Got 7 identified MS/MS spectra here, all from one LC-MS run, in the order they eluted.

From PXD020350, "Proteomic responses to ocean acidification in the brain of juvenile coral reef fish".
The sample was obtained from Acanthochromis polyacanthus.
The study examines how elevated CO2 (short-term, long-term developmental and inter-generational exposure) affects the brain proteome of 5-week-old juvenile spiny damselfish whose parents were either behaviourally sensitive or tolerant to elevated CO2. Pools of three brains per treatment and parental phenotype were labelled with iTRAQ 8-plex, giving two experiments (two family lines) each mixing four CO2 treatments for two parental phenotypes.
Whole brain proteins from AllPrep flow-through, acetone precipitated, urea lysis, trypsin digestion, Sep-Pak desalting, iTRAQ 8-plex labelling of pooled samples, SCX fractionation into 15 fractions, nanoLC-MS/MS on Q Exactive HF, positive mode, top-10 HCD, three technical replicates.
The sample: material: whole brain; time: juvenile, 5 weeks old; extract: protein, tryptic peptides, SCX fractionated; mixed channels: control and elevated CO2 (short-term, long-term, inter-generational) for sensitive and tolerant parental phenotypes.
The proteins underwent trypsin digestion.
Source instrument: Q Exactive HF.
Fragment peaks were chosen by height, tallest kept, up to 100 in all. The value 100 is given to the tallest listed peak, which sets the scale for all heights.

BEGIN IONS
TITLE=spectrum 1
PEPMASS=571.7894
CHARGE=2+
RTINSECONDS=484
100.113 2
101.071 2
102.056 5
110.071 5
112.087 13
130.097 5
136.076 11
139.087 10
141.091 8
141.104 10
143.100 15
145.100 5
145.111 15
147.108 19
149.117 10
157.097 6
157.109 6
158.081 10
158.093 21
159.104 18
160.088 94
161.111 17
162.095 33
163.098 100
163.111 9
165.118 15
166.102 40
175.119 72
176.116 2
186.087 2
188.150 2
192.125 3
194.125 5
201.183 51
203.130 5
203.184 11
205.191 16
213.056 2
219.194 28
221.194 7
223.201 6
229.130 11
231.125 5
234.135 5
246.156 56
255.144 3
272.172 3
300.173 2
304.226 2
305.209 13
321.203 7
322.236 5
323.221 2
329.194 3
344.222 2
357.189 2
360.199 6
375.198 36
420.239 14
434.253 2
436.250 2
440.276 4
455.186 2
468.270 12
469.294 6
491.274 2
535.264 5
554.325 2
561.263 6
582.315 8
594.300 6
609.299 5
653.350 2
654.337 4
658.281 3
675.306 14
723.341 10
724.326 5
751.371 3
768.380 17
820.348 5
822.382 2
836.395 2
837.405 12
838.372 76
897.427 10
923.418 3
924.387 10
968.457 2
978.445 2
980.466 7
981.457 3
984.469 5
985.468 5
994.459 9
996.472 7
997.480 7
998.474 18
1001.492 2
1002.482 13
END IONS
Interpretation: [iTRAQ8plex]-YNADEAR
Probability: 99%
Other contenders: none
Marked peaks:
mz,ion
175.119,y1+
246.156,y2+
375.198,y3+
561.263,y5+
675.306,y6+
468.270,b1+
582.315,b2+
653.350,b3+
768.380,b4+
897.427,b5+
968.457,b6+
157.109,y1-H2O+
158.093,y1-NH3+
229.130,y2-NH3+
357.189,y3-H2O+
658.281,y6-NH3+
440.276,a1+
554.325,a2+
102.056,immonium E
112.087,immonium R-NH3
136.076,immonium Y

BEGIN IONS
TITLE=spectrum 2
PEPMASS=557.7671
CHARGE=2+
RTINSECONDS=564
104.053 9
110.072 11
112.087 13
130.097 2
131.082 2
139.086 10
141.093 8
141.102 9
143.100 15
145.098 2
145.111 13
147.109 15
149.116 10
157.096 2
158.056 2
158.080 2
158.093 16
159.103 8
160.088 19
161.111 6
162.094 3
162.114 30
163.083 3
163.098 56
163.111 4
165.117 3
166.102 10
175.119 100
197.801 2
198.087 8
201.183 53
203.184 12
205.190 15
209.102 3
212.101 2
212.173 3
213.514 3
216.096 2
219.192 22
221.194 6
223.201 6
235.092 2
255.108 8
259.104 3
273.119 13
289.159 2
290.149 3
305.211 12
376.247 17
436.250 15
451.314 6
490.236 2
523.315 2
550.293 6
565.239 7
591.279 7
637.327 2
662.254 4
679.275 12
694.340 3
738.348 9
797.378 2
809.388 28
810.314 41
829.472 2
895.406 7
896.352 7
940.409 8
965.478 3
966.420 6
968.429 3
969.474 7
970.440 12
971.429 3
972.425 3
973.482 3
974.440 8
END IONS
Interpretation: [iTRAQ8plex]-MNSGMDR
Probability: 99%
Other contenders: none
Marked peaks:
mz,ion
175.119,y1+
290.149,y2+
565.239,y5+
679.275,y6+
436.250,b1+
550.293,b2+
637.327,b3+
694.340,b4+
940.409,b6+
158.093,y1-NH3+
273.119,y2-NH3+
662.254,y6-NH3+
259.104,int NSG
104.053,immonium M
112.087,immonium R-NH3
305.211,tag ion

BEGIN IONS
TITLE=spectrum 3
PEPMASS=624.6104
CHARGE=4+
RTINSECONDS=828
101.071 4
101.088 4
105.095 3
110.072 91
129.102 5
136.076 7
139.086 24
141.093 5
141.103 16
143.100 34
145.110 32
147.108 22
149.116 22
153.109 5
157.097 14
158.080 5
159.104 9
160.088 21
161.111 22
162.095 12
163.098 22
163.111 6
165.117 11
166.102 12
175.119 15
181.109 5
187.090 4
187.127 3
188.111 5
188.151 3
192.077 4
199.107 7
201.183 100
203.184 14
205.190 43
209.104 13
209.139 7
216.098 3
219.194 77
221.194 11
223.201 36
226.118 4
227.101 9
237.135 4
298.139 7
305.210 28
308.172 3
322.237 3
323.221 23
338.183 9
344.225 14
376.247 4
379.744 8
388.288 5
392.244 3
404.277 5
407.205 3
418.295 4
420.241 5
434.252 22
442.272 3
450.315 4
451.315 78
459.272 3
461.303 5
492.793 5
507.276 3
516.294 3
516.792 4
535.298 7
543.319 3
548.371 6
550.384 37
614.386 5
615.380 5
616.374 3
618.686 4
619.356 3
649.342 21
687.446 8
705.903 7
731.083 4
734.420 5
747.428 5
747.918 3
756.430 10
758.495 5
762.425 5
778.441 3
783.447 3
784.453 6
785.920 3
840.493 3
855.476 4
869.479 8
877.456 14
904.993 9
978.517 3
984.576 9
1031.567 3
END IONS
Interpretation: [iTRAQ8plex]-ETNLDTK[iTRAQ8plex]TPEAHVK[iTRAQ8plex]
Probability: 99%
Other contenders: none
Marked peaks:
mz,ion
451.315,y1+
550.384,y2+
687.446,y3+
344.225,y3++
758.495,y4+
379.744,y4++
984.576,y6+
492.793,y6++
543.319,y7++
616.374,y11+++
434.252,b1+
535.298,b2+
649.342,b3+
762.425,b4+
877.456,b5+
978.517,b6+
705.903,b7++
756.430,b8++
869.479,b10++
904.993,b11++
747.428,b8-H2O++
747.918,b8-NH3++
298.139,int PEA
308.172,int AHV
110.072,immonium H
305.210,tag ion

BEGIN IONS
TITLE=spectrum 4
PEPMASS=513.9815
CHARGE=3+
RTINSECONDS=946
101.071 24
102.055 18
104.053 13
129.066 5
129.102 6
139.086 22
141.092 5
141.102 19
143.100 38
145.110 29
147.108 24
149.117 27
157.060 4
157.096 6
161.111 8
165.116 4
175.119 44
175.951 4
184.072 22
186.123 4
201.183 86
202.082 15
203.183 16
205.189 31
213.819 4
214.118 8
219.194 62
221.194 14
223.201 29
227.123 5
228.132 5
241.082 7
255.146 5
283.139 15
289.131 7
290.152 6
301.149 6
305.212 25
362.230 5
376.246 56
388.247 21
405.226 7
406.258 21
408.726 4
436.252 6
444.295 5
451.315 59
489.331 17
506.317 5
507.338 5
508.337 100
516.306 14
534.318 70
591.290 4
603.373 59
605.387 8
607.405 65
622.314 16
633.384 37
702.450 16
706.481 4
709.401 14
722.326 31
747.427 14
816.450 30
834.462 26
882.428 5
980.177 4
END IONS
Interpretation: [iTRAQ8plex]-TQVNSVVGK[iTRAQ8plex]
Probability: 99%
Other contenders: none
Marked peaks:
mz,ion
451.315,y1+
508.337,y2+
607.405,y3+
406.258,b1+
534.318,b2+
633.384,b3+
747.427,b4+
834.462,b5+
388.247,y5-H2O++
516.306,b2-H2O+
816.450,b5-H2O+
506.317,a2+
605.387,a3+
283.139,int VNS-H2O
301.149,int VNS
101.071,immonium Q
305.212,tag ion

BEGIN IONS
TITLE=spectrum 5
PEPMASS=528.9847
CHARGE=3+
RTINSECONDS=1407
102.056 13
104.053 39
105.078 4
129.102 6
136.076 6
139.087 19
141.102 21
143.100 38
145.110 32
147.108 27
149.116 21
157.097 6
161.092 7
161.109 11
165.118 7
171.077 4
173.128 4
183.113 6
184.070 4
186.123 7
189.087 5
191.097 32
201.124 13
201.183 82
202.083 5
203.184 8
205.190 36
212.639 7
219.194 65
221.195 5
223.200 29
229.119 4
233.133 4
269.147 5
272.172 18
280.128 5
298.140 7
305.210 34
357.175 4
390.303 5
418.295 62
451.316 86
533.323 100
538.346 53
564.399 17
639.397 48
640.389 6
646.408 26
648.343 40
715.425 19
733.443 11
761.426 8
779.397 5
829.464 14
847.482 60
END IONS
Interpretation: [iTRAQ8plex]-IDLSNVTSK[iTRAQ8plex]
Probability: 99%
Other contenders: none
Marked peaks:
mz,ion
451.316,y1+
538.346,y2+
639.397,y3+
418.295,b1+
533.323,b2+
646.408,b3+
733.443,b4+
847.482,b5+
715.425,b4-H2O+
829.464,b5-H2O+
390.303,a1+
161.092,int TS-CO
171.077,int TS-H2O
173.128,int LS-CO
183.113,int LS-H2O
184.070,int SN-H2O
189.087,int TS
201.124,int LS
202.083,int SN
229.119,int DL
305.210,tag ion

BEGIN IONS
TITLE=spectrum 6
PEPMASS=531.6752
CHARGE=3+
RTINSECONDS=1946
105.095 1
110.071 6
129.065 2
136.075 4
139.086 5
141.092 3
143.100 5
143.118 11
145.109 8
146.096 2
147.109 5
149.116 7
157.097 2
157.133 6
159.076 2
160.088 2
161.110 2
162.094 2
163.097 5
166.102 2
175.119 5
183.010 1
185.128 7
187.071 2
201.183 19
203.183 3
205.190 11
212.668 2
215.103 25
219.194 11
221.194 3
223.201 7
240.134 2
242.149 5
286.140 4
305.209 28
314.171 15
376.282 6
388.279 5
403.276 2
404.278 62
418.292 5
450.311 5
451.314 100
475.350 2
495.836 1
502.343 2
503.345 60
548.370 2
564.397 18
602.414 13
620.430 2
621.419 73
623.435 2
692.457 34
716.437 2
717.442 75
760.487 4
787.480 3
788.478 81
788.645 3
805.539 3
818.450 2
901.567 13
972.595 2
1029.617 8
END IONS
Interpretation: [iTRAQ8plex]-VVVDALAGLK[iTRAQ8plex]
Probability: 99%
Other contenders: none
Marked peaks:
mz,ion
451.314,y1+
564.397,y2+
621.419,y3+
692.457,y4+
805.539,y5+
403.276,y5++
404.278,b1+
503.345,b2+
602.414,b3+
717.442,b4+
788.478,b5+
901.567,b6+
972.595,b7+
1029.617,b8+
376.282,a1+
475.350,a2+
129.065,int AG
157.133,int AL-CO
159.076,int DA-CO
185.128,int AL
187.071,int DA
215.103,int VD
242.149,int LAG
314.171,int VVD
305.209,tag ion

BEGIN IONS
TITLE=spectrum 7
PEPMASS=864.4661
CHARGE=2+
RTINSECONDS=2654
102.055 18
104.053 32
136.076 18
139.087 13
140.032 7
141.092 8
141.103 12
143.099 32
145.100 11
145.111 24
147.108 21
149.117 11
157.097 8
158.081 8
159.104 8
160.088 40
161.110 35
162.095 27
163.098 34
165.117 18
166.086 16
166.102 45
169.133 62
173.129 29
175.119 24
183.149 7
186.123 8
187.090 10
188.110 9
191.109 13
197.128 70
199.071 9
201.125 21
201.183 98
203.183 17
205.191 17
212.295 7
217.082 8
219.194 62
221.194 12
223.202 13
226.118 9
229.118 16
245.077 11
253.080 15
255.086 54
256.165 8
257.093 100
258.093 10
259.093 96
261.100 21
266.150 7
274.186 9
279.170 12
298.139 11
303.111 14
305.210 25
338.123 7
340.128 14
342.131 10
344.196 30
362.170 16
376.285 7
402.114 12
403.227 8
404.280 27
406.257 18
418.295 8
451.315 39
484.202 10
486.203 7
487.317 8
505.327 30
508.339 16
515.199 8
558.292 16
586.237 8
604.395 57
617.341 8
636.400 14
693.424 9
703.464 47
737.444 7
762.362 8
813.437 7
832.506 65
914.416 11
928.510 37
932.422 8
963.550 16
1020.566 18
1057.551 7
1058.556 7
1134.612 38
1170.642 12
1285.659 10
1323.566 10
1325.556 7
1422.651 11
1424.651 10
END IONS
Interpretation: [iTRAQ8plex]-TVVVEMGNVESLF
Probability: 99%
Other contenders: none
Marked peaks:
mz,ion
166.086,y1+
279.170,y2+
406.257,b1+
505.327,b2+
604.395,b3+
703.464,b4+
832.506,b5+
963.550,b6+
1020.566,b7+
1134.612,b8+
487.317,b2-H2O+
102.055,immonium E
104.053,immonium M
305.210,tag ion